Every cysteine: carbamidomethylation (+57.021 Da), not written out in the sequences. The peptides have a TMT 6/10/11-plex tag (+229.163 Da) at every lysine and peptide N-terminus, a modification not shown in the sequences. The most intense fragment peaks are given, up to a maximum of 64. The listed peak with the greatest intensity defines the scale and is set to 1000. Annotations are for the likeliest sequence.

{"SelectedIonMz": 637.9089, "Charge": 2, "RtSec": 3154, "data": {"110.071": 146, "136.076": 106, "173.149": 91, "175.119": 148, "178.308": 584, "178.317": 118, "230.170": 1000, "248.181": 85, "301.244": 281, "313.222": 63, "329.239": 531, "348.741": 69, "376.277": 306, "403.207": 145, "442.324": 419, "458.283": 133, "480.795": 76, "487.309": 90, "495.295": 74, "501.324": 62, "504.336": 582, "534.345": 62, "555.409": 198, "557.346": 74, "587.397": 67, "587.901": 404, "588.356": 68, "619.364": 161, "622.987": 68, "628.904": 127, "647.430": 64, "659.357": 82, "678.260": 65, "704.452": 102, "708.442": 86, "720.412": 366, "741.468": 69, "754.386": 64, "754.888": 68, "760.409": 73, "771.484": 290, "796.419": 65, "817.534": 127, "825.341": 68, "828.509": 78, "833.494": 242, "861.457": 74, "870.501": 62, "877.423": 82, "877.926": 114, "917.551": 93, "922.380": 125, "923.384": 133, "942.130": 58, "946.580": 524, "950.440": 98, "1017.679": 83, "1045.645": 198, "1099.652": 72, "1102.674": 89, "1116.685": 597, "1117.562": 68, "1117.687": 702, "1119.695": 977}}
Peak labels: 376.277 = y(1) +K, 504.336 = y(2) +Q, 619.364 = y(3) +D, 720.412 = y(4) +T, 833.494 = y(5) +I, 946.580 = y(6) +L, 329.239 = b(1) +V, 442.324 = b(2) +L, 555.409 = b(3) +I, 771.484 = b(5) +TD, 487.309 = y(2)-NH3, 301.244 = a(1), 628.904 = parent-H2O^2, 230.170 = whole tag
Sequence: VLITDQK
P(correct): 99%
Calculated mass: 1273.8011 Da | Precursor mass error: +1.7 ppm | Matched intensity: 41% | Bond coverage: 6 of 6 | Observed mass: 1273.803 Da | Order not shown by the fragments: none

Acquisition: Taxon: Arabidopsis thaliana. enzyme=trypsin. Spectra from Orbitrap Fusion Lumos, fragmentation method HCD.